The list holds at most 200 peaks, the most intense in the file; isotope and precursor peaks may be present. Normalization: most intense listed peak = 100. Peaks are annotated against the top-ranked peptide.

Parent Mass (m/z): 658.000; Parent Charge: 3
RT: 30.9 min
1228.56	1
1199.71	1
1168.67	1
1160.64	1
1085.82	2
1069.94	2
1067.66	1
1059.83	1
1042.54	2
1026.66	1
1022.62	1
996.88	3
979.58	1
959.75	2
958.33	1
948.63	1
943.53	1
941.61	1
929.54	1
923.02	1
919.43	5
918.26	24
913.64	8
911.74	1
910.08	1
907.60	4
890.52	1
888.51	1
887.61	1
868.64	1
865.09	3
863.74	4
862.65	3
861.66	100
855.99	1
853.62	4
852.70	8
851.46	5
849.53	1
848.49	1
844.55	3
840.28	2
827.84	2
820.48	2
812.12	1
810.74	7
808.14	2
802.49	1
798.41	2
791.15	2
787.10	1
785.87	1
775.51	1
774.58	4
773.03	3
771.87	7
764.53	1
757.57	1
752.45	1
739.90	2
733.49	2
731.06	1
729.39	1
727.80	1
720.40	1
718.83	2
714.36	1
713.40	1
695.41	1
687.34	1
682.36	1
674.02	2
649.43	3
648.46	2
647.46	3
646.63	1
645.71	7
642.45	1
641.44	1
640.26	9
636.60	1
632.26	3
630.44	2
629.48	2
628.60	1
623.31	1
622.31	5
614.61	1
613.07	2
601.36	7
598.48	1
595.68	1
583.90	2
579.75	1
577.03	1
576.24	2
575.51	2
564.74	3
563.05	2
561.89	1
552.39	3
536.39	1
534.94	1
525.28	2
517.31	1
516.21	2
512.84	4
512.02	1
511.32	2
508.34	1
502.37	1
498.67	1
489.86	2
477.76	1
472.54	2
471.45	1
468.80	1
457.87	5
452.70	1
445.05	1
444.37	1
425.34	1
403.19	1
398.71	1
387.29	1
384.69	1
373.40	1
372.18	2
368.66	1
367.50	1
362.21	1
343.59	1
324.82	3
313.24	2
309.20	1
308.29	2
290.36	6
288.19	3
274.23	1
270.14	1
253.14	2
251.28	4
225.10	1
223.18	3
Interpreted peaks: 251.28 b2; 630.44 y11^2; 645.71 y5; 646.63 y5+i; 774.58 y6; 775.51 y6+i; 852.70 y15-H2O^2; 861.66 y15^2; 913.64 b8 or b16^2; 918.26 y16^2
Call: HITMDDLSTALEENRVK, confident
Mods: none
Molecular formula: C82H138N24O30S
Theoretical neutral mass: 1970.9731 Da
Explained intensity: 40%
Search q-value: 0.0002
Neutral mass: 1970.978 Da
Order not shown by the fragments: T3-D6, L7-L11, E13-K17

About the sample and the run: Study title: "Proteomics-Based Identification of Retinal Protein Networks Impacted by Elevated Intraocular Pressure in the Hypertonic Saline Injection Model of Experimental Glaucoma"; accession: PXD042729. The biological source of the sample is Rattus norvegicus. Recorded for this sample: strain: Brown Norway; material: retina. Proteolysis was carried out with trypsin. The experiment used LTQ Orbitrap Velos as its mass spectrometer. Fragments were measured at unit resolution, so match them within 0.5 m/z.